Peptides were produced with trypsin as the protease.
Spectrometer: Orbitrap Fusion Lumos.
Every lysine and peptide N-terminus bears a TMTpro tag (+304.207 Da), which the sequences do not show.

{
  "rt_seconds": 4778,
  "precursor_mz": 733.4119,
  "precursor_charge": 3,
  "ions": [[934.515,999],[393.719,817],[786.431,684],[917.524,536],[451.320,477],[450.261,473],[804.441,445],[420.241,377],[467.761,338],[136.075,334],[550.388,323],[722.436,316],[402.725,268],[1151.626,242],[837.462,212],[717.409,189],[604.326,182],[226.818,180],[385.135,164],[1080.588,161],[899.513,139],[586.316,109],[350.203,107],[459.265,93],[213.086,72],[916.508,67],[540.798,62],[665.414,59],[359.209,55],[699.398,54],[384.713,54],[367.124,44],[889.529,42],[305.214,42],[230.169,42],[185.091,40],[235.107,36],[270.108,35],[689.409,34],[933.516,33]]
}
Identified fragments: y(1) 451.320, y(2) 550.388, y(3) 665.414, y(4) 722.436, y(5) 837.462, y(6) 934.515, y(6) 2+ 467.761, b(1) 420.241, b(3) 604.326, b(4) 717.409, b(5) 804.441, b(6) 917.524, b(7) 1080.588, b(8) 1151.626, y(6)-H2O 916.508, b(3)-H2O 586.316, b(4)-H2O 699.398, b(5)-H2O 786.431, b(6)-H2O 899.513, a(4) 689.409, a(6) 889.529, PS internal 185.091, PD internal 213.086, YA internal 235.107, PDG internal 270.108, PDGD internal 385.135, immonium Y 136.075, tag ion 305.214
Assignment: DPSLSLYAIPDGDVK
Conf.: very high
Other contenders: none
Modified residues: only the fixed ones; Monoisotopic mass: 2197.2127 Da; Share of listed intensity explained: 75%; Backbone bonds with an ion: 13 of 14